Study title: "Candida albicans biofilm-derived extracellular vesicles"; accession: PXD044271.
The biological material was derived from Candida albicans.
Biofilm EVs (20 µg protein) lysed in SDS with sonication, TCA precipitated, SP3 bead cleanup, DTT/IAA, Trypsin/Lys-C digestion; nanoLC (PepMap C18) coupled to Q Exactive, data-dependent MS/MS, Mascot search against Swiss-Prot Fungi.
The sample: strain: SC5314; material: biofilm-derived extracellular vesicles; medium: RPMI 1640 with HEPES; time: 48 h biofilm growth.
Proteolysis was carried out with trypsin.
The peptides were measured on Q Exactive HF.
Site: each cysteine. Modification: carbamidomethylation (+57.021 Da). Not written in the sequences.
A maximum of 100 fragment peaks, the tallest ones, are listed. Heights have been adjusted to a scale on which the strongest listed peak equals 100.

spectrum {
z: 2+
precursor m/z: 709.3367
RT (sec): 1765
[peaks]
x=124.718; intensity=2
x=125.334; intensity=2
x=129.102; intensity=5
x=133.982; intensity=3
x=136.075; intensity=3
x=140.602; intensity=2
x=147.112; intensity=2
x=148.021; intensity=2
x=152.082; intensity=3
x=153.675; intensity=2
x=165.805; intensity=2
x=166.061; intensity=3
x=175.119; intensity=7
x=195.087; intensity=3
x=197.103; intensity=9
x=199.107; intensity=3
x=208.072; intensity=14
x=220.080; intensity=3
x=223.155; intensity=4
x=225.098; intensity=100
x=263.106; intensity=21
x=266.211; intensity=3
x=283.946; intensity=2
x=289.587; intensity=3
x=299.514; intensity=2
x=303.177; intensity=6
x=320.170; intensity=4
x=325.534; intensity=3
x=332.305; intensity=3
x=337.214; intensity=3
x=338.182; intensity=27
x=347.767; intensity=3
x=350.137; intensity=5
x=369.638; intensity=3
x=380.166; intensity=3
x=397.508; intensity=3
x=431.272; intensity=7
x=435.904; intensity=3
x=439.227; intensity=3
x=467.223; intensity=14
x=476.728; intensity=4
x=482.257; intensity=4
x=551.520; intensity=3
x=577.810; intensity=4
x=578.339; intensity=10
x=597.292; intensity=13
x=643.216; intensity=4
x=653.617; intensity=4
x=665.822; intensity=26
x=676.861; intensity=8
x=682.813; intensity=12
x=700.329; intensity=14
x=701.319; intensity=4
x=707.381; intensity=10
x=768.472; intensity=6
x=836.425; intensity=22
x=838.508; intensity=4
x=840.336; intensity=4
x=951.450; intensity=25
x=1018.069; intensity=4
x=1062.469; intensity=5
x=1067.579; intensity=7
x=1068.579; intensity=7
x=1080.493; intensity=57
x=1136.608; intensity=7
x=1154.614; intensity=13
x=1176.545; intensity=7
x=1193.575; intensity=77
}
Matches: {"SHLEDEEFKQR": "99%"}
Modified residues: none; Calculated mass: 1416.6634 Da; Mass error: -3.2 ppm; Explained intensity: 67%; From protein: Glucose-6-phosphate 1-dehydrogenase (ZWF1, A0A1D8PEG2); Species: Candida albicans; Stretches of unproven order: none
Annotation: b2 = 225.098; y9 = 1193.575; y8 = 1080.493; b3 = 338.182; y10²⁺ = 665.822; y7 = 951.450; y6 = 836.425; b4 = 467.223; parent-H2O²⁺ = 700.329; y9²⁺ = 597.292; y5 = 707.381; y4 = 578.339; a2 = 197.103; y9-NH3 = 1176.545; y1 = 175.119; y3 = 431.272; y2 = 303.177; b7 = 840.336; b3-H2O = 320.170; a4 = 439.227